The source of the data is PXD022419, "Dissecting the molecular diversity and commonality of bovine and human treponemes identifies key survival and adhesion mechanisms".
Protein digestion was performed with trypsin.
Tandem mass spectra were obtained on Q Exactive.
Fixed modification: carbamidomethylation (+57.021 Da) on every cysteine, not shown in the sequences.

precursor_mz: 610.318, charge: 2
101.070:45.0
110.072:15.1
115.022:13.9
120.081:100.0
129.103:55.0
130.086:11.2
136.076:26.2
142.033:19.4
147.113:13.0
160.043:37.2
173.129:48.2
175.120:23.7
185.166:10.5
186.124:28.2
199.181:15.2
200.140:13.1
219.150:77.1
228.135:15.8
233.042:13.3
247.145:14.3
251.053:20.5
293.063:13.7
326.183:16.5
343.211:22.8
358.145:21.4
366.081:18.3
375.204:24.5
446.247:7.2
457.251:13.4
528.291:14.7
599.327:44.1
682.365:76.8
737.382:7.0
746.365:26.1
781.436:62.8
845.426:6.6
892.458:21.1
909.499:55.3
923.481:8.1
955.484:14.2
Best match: FVQVM[Oxidation]AANPAR (high)
Molecular formula: C53H86N16O15S
Share of listed intensity explained: 57%
Order not fixed by the main ion series: F1-V2, P9-A10
Marked peaks: imm Q 101.070, imm F 120.081, y1 175.120, a2 219.150, b2 247.145, y3-NH3 326.183, y3 343.211, b3 375.204, y4 457.251, y5 528.291, y6 599.327, y7-CH4SO 682.365, y7 746.365, y8-CH4SO 781.436, y8 845.426, y9-CH4SO 909.499